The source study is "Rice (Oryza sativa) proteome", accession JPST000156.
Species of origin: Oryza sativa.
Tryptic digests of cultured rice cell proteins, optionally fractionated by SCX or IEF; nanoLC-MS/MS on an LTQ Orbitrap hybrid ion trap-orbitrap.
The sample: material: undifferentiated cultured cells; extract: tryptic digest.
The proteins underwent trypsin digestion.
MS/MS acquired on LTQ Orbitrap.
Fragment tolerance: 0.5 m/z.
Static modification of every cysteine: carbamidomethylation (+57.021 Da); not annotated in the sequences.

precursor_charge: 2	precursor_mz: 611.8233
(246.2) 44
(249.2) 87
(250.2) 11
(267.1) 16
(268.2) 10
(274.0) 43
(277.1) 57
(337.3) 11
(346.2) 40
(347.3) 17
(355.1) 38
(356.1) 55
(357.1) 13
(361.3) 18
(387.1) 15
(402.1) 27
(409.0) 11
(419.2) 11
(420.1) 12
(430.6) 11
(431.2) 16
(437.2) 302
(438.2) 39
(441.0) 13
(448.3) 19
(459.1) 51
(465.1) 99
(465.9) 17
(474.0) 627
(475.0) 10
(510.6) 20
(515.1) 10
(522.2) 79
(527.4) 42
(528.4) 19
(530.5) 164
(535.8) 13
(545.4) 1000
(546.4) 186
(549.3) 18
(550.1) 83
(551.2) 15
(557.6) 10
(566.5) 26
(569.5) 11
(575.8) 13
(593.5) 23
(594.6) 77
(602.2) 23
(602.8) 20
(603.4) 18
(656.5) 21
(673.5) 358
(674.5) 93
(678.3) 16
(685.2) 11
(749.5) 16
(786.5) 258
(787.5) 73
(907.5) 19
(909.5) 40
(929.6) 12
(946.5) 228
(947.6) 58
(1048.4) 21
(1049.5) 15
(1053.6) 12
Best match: YLCLKPSWR
Conf.: 0.99
Modified residues: only the fixed ones
Chemical formula: C57H87N15O13S
Explained intensity: 75%
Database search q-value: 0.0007
Precursor neutral mass: 1221.632 Da
Residues the ladder does not order: P6-W8
Assigned peaks:
a2: 249.2
b2: 277.1
b3: 437.2
b3 M+1: 438.2
y7^2: 474.0
y4-H2O: 527.4
y4-H2O M+1: 528.4
y8^2: 530.5
y4: 545.4
y4 M+1: 546.4
precursor-H2O^2: 602.8
y5-NH3: 656.5
y5: 673.5
y5 M+1: 674.5
y6: 786.5
y6 M+1: 787.5
y7: 946.5
y7 M+1: 947.6
b8: 1048.4
b8 M+1: 1049.5